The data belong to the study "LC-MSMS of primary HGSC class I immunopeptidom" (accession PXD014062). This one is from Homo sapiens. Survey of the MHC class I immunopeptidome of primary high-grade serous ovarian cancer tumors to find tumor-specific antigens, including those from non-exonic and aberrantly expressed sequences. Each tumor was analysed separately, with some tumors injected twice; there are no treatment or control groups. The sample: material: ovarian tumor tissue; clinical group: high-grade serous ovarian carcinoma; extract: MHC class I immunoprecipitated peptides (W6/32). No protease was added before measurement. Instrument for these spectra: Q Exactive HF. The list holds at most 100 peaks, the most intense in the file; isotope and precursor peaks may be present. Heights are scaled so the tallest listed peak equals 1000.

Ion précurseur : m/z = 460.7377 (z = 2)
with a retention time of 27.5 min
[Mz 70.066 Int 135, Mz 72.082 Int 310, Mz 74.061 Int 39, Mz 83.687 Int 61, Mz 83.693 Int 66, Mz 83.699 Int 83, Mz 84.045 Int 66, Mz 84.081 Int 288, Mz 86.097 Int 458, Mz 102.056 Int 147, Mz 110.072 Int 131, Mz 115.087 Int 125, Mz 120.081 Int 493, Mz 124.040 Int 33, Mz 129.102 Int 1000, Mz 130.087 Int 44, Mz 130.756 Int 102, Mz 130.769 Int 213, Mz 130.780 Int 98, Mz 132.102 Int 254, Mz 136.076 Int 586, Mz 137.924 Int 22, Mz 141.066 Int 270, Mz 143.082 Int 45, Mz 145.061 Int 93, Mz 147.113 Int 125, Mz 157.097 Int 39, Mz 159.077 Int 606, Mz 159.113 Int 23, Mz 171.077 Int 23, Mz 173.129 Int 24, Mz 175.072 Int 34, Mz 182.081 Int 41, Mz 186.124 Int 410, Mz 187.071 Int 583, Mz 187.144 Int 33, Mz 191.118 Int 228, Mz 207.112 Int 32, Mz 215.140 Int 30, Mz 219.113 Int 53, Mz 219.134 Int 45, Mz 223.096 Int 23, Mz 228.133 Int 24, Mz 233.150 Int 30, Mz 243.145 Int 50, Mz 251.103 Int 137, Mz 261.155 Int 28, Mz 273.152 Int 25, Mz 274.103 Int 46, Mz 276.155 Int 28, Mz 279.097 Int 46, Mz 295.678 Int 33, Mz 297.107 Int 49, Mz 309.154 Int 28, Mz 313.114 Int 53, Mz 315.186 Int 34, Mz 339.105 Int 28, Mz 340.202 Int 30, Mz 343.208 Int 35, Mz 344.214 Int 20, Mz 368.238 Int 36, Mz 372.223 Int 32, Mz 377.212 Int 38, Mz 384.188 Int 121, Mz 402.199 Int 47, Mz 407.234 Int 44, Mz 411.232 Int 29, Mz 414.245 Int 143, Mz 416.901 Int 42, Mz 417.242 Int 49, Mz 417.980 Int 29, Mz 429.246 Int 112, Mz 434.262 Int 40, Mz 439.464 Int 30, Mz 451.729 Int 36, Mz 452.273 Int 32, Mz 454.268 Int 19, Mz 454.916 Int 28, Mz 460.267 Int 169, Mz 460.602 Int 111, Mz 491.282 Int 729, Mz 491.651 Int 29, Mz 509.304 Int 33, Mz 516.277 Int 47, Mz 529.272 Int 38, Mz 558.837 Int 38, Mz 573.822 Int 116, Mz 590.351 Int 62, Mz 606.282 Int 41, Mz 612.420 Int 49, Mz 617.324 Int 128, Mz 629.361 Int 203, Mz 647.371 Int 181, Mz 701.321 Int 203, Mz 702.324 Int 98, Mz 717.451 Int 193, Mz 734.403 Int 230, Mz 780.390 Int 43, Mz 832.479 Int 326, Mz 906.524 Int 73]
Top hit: GESGVGKSSL, probability 99%
PTMs: none
Molecular formula: C37H65N11O16
Explained intensity: 36%
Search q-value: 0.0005
From protein: Ras-related protein Rab-18 (RAB18, Q9NP72)
Position in protein: 15-24
Observed mass: 919.461 Da
Annotated peaks: 491.282 (y5) | 159.077 (a2) | 187.071 (b2) | 86.097 (Imm-L/I) | 72.082 (Imm-V) | 84.081 (Imm-K-NH3) | 132.102 (y1) | 734.403 (y8) | 629.361 (y7-H2O) | 647.371 (y7) | 102.056 (Imm-E) | 84.045 (Imm-E-H2O) | 590.351 (y6) | 313.114 (b4-H2O) | 274.103 (b3) | 219.134 (y2) | 434.262 (y4) | 451.729 (parent-H2O++) | 315.186 (y7-H2O++) | 295.678 (y6++) | 372.223 (internal VGKS)
Another precursor seems to contribute: FAGDDAPRA/2 at m/z 460.22, with 219.113 (b2) | 343.208 (y3) | 414.245 (y4) | 529.272 (y5) | 701.321 (y7)